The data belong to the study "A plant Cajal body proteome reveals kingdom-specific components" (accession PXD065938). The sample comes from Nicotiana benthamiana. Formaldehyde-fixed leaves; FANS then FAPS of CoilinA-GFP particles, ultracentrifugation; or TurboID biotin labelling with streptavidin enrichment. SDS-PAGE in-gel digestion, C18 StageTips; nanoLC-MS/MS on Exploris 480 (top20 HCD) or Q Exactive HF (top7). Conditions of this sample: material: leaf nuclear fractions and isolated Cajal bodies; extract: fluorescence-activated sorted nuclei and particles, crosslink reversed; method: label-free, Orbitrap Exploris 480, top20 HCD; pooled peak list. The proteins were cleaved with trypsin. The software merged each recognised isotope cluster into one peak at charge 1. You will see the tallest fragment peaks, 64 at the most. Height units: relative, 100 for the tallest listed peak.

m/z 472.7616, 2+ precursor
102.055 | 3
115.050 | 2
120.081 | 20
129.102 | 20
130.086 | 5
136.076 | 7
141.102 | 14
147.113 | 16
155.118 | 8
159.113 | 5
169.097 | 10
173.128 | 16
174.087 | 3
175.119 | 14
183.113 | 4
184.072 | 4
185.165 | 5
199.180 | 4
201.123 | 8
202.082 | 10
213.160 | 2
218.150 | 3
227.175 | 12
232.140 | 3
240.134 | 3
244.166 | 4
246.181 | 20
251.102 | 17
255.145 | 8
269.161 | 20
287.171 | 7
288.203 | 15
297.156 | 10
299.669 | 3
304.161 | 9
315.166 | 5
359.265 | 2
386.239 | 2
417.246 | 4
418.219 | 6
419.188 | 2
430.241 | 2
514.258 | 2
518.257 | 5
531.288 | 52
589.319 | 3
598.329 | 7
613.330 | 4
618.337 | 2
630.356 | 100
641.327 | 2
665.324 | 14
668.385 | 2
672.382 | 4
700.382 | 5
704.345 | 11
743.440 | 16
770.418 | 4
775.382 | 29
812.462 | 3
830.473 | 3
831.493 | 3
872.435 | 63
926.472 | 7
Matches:
1. GGSIVNEIR | 99%
Calculated mass: 943.5087 Da
Precursor mass error: -0.0 ppm
Share of listed intensity explained: 38%
Bonds covered: 7 of 8
Precursor neutral mass: 943.509 Da
Marked peaks: 630.356 y5+, 531.288 y4+, 743.440 y6+, 288.203 y2+, 175.119 y1+, 297.156 b4-H2O+, 202.082 b3+, 287.171 a4+, 315.166 b4+, 613.330 y5-NH3+, 184.072 b3-H2O+, 417.246 y3+, 102.055 E immonium, 830.473 y7+, 812.462 y7-H2O+, 174.087 a3+, 514.258 y4-NH3+, 115.050 b2+